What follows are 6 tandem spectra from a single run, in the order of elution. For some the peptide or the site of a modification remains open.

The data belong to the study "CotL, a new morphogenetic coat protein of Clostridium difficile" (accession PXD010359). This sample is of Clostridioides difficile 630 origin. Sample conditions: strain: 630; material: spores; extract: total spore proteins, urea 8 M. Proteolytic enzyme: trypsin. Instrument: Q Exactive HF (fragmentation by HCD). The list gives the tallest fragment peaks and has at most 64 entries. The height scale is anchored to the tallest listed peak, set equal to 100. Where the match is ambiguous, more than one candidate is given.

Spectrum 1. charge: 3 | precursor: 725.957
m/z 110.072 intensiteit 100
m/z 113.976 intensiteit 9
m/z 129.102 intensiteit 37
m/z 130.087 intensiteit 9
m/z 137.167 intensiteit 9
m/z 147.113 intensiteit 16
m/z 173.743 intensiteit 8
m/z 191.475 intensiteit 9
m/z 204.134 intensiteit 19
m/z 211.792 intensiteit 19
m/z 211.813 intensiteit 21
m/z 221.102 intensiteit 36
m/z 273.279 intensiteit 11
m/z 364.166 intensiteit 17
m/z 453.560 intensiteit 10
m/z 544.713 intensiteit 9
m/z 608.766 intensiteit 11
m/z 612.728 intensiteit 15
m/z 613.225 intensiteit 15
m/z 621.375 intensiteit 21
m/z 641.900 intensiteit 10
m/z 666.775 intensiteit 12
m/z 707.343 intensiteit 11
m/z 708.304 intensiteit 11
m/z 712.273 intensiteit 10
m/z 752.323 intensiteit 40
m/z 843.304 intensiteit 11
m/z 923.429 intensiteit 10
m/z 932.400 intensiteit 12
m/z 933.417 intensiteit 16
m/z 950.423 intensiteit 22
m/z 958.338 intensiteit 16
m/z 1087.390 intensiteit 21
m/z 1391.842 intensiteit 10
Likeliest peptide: YRDESTPTHEDSC(cam)TMC(cam)GK at M+2, 90%
Explained intensity: 55% | Bond coverage: 7 of 17 | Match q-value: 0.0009
Annotated peaks:
* 110.072 = imm(H)
* 752.323 = b6
* 129.102 = y1-H2O
* 950.423 = b8
* 1087.390 = y9
* 204.134 = y2
* 364.166 = y3
* 958.338 = y8
* 147.113 = y1
* 613.225 = y10++ iso1
* 612.728 = y10++
* 608.766 = b10++
* 130.087 = y1-NH3

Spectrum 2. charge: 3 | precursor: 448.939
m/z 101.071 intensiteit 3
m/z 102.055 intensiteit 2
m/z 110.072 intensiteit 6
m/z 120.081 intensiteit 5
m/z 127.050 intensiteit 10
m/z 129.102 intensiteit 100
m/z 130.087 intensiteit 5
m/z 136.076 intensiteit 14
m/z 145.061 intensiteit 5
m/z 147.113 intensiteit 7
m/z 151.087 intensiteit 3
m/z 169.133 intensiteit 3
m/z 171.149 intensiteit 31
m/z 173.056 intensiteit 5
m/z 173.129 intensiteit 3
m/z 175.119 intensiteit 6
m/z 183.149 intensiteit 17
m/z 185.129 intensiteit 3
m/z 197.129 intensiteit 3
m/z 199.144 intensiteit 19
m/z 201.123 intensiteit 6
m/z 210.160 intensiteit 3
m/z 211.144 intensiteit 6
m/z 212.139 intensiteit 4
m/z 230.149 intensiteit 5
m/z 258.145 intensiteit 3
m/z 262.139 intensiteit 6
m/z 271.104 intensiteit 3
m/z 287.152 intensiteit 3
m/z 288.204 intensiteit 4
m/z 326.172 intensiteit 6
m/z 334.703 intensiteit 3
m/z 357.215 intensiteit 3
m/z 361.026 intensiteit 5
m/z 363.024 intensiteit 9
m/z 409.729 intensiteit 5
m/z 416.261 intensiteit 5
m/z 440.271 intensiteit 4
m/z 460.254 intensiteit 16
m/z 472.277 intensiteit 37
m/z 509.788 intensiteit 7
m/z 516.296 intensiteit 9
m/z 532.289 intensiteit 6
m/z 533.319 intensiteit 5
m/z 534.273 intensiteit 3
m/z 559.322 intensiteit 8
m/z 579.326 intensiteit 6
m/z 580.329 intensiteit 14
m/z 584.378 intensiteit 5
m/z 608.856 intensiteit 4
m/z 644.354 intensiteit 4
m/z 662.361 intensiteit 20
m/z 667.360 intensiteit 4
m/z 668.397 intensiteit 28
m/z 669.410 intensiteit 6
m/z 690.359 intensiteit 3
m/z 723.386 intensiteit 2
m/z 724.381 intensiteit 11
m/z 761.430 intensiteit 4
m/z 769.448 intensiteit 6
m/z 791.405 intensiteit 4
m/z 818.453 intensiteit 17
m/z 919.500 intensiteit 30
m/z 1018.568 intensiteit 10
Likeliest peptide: KVVVTGVEMVRK, 75%
Annotated peaks:
* 129.102 = y1-H2O
* 919.500 = y8
* 662.361 = y5
* 818.453 = y7
* 460.254 = y8++
* 1018.568 = y9
* 516.296 = y4-NH3
* 559.322 = y10++
* 509.788 = y9++
* 147.113 = y1
* 211.144 = b2-NH3
* 130.087 = y1-NH3
* 409.729 = y7++
* 584.378 = b6
* 533.319 = y4
* 761.430 = y6
* 644.354 = y5-H2O
* 608.856 = y11++
* 210.160 = b2-H2O
* 357.215 = internal-VVTG
* 258.145 = internal-VTG
* 102.055 = imm(E)

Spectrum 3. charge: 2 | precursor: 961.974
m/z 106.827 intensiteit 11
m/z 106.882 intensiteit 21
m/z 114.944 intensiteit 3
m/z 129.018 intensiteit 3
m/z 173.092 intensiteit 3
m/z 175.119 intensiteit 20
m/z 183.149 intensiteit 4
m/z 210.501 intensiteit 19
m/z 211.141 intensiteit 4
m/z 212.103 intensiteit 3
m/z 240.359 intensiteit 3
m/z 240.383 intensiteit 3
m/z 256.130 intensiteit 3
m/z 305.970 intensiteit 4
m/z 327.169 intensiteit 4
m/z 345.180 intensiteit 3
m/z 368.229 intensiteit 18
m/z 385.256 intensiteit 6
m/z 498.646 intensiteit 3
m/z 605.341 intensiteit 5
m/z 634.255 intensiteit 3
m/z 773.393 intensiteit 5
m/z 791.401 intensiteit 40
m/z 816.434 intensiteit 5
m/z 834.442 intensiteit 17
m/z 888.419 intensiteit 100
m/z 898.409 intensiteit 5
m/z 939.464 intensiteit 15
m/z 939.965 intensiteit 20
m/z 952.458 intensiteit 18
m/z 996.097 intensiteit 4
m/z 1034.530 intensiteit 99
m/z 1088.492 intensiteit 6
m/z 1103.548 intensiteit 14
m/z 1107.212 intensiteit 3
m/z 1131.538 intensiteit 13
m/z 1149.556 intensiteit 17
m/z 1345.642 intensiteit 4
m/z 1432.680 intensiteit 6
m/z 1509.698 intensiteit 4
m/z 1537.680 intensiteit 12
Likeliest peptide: ATTAQSGRN(deam)AETQGYPIR at M+1, 85%
Explained intensity: 66% | Bond coverage: 8 of 17
Annotated peaks:
* 888.419 = b9
* 1034.530 = y9
* 175.119 = y1
* 368.229 = y3-NH3
* 952.458 = precursor-H2O++
* 1149.556 = y10
* 834.442 = y7
* 1131.538 = y10-H2O
* 1537.680 = b15
* 385.256 = y3
* 1088.492 = b11
* 1432.680 = y13-NH3
* 773.393 = b8
* 816.434 = y7-H2O
* 605.341 = y5
* 327.169 = b4-H2O
* 1509.698 = a15
* 1345.642 = y12-NH3
* 256.130 = b3-H2O
* 345.180 = b4
* 173.092 = b2

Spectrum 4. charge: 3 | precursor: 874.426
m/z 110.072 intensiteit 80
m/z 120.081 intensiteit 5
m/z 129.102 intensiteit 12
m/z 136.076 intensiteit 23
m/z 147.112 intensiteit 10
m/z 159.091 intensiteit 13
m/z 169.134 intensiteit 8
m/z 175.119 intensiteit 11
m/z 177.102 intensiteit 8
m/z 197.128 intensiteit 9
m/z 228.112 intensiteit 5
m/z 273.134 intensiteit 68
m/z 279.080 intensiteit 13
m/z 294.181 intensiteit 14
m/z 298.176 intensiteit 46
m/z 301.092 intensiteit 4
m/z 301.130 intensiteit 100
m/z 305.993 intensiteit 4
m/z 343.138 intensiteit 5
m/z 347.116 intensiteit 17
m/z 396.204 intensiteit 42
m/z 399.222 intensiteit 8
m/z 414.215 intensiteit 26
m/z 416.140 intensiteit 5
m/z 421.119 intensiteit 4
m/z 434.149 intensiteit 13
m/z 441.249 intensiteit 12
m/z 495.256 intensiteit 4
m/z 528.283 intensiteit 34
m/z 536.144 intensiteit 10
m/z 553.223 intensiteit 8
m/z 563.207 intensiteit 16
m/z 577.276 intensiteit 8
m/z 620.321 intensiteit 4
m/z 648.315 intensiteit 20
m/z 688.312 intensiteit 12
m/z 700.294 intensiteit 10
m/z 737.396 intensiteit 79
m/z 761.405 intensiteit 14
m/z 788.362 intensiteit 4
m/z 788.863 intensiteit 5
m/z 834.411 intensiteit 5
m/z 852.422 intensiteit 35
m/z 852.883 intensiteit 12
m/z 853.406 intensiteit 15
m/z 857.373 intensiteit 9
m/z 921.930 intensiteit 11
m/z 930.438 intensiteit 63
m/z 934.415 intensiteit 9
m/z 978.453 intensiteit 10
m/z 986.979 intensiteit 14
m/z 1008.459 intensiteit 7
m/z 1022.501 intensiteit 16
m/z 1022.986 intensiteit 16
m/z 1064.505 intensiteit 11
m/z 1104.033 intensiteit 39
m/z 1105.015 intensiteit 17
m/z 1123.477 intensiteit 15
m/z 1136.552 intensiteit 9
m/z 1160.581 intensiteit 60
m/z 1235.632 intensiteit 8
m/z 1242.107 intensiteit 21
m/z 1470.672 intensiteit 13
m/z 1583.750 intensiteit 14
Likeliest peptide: HYIYAIPGNRNEQPDN(deam)GSTGFLR at M+1, 85%
Explained intensity: 63% | Bond coverage: 11 of 22
Annotated peaks:
* 301.130 = b2
* 110.072 = imm(H)
* 737.396 = y7
* 273.134 = a2
* 930.438 = y17++
* 1160.581 = y21++
* 396.204 = b3-H2O
* 1104.033 = y20++
* 852.422 = y8
* 414.215 = b3
* 136.076 = imm(Y)
* 1242.107 = y22++
* 648.315 = b5
* 1022.501 = y19++
* 853.406 = y15++
* 761.405 = b6
* 986.979 = y18++
* 921.930 = y17-NH3++
* 1064.505 = y10
* 175.119 = y1
* 577.276 = b4
* 120.081 = imm(F)
* 834.411 = y8-H2O
* 620.321 = a5

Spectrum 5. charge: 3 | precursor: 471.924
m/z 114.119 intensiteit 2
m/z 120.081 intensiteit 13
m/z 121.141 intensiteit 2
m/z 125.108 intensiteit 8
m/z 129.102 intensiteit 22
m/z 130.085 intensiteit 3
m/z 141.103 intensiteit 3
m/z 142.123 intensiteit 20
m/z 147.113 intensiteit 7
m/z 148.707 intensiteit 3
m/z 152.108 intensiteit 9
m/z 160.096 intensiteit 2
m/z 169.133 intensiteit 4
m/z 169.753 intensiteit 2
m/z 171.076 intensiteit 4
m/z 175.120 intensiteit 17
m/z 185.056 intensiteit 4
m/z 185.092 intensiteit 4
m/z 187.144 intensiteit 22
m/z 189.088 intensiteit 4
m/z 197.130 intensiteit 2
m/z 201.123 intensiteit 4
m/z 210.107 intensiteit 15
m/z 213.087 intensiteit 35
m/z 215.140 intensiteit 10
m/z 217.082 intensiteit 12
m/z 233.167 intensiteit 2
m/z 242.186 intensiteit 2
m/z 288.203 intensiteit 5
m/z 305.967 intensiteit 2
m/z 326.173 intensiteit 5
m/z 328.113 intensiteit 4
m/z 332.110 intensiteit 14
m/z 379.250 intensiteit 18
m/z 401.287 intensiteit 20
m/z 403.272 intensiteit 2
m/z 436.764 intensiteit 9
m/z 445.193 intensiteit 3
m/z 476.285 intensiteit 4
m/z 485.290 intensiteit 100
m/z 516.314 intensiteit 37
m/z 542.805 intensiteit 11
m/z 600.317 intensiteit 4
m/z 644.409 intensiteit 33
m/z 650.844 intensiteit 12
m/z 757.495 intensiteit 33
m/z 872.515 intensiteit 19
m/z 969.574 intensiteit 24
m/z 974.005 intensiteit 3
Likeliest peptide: LTDDPDLKDILR, 99%
Explained intensity: 77% | Bond coverage: 11 of 11 | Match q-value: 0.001 | Peptide ends: one end was not made by the enzyme
Annotated peaks:
* 485.290 = y8++
* 516.314 = y4
* 213.087 = internal-DP
* 644.409 = y5
* 757.495 = y6
* 969.574 = y8
* 187.144 = a2
* 401.287 = y3
* 872.515 = y7
* 379.250 = y6++
* 175.120 = y1
* 332.110 = internal-TDD
* 650.844 = y11++
* 217.082 = internal-TD
* 542.805 = y9++
* 215.140 = b2
* 436.764 = y7++
* 326.173 = internal-PDL
* 288.203 = y2
* 328.113 = internal-DDP
* 185.092 = internal-DP-CO
* 476.285 = y8-H2O++
* 600.317 = y10++
* 189.088 = internal-TD-CO
* 445.193 = b4
* 242.186 = internal-LK
* 197.130 = b2-H2O

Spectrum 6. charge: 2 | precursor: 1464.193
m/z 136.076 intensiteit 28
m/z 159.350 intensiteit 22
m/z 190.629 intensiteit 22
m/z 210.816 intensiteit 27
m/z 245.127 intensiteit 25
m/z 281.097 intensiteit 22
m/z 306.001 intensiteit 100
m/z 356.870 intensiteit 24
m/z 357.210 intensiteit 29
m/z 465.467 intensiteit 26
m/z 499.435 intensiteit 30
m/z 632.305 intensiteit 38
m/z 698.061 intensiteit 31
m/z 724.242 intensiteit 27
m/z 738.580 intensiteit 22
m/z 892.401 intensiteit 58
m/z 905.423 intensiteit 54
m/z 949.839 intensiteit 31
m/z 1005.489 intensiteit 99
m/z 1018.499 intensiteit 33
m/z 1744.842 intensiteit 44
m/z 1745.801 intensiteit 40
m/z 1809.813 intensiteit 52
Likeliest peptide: GAYDELSGVIIPGM(ox)C(cam)DTLIC(cam)LGQNWK at M+1, 60%
Annotated peaks:
* 1005.489 = b10
* 892.401 = b9
* 905.423 = y7
* 632.305 = y5
* 1018.499 = y8
* 357.210 = internal-LSGV
* 136.076 = imm(Y)